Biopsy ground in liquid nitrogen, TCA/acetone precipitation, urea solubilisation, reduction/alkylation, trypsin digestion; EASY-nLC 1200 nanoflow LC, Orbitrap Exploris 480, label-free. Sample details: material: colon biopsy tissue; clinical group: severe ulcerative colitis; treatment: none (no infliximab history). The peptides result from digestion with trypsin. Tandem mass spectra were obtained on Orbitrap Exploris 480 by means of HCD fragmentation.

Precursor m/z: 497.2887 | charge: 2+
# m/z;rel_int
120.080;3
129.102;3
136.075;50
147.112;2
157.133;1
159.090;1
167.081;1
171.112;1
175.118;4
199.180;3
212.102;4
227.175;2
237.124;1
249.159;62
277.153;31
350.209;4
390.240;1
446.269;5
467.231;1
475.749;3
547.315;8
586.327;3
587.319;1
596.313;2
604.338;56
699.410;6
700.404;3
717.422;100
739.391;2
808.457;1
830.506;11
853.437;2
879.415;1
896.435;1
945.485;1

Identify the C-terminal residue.
Arginine (R).

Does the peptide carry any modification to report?
No, none to report.

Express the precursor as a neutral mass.
In daltons, 992.563, from (m/z − 1.00728) × 2.

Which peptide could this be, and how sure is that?
YLLGTSLAR
Certainty: high
Next best: n/a

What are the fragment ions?
136.075 -> imm. Y | 171.112 -> internal LG | 175.118 -> y1 | 199.180 -> internal LL-CO | 227.175 -> internal LL | 249.159 -> a2 | 277.153 -> b2 | 350.209 -> y7-H2O++ | 390.240 -> b3 | 446.269 -> y4 | 547.315 -> y5 | 586.327 -> y6-H2O | 604.338 -> y6 | 699.410 -> y7-H2O | 717.422 -> y7 | 830.506 -> y8